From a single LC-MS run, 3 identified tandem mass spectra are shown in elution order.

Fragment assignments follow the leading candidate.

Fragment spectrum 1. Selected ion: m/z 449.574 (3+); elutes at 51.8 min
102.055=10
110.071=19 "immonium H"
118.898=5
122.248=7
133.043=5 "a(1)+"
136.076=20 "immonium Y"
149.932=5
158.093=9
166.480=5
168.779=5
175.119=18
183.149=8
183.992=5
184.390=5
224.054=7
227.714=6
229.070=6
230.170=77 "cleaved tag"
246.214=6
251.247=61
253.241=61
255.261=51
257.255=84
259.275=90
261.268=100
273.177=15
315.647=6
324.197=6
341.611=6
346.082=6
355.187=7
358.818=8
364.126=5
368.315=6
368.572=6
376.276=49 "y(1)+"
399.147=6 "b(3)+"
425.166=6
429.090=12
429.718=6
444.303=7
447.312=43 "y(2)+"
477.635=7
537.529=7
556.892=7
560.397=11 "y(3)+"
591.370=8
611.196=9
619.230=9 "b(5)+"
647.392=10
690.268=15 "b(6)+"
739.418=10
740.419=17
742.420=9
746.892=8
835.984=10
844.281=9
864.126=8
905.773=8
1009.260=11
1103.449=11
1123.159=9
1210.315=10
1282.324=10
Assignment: C[Carbamidomethyl]THYGAPLAK[TMT6plex]
Est. probability: 0.99
PTMs: carbamidomethylation on C1 and a TMT 6/10/11-plex tag on K10; Organism: Mytilus galloprovincialis

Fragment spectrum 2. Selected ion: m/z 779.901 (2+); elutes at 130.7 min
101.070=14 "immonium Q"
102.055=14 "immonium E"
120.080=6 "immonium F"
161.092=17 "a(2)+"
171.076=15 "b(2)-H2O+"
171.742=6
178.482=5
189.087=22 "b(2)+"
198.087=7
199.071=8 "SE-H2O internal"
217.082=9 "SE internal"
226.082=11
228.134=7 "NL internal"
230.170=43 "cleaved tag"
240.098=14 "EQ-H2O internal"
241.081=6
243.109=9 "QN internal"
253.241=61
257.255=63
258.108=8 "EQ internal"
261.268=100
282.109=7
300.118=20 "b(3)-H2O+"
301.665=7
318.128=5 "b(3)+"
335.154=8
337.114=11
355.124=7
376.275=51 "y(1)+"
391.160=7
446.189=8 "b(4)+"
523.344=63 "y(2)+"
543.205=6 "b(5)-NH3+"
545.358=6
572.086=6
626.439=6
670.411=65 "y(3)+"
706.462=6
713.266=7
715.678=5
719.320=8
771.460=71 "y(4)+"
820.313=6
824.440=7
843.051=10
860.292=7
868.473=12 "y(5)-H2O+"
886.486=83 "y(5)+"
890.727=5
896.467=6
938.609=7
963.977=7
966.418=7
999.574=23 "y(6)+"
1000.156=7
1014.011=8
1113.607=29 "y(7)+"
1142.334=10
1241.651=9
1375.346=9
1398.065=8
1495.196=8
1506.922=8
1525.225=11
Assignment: TSEQNLDTFFK[TMT6plex]
Est. probability: 0.99
PTMs: a TMT 6/10/11-plex tag on K11; Organism: Mytilus galloprovincialis

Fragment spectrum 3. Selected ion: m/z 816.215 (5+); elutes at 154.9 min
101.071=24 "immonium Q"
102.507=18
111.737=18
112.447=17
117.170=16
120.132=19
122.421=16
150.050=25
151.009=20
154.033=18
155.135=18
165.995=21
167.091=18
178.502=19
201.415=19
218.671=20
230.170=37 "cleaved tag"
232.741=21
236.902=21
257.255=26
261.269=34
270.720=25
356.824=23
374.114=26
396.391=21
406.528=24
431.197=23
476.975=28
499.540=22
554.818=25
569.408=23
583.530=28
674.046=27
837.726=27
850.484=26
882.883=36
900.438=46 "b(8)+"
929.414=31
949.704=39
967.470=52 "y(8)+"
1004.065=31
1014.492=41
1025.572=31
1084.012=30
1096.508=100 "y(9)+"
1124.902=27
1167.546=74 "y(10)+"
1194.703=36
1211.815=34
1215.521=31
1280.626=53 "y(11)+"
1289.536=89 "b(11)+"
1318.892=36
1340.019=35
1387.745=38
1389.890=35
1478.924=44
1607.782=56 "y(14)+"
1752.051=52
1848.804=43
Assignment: SLARLDEDNC[Carbamidomethyl]DLNK[TMT6plex]QVQQLQAQLAEAEQQHAQR
Est. probability: 0.90
PTMs: carbamidomethylation on C10 and a TMT 6/10/11-plex tag on K14; Organism: Mytilus galloprovincialis

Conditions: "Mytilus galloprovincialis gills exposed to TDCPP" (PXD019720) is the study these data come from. The sample under study is from Mytilus galloprovincialis. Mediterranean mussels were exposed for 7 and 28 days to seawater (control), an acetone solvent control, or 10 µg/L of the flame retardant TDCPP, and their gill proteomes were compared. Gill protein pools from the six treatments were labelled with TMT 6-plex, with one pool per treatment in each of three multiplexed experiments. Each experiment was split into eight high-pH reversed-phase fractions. Conditions of this sample: run type: fraction series; material: gills; mixed conditions: control, solvent control (acetone) and TDCPP 10 µg/L at 7 and 28 days; extract: high pH reversed-phase peptide fraction; fraction: fraction 3. Cleavage enzyme: trypsin. Note that the instrument was LTQ Orbitrap Elite.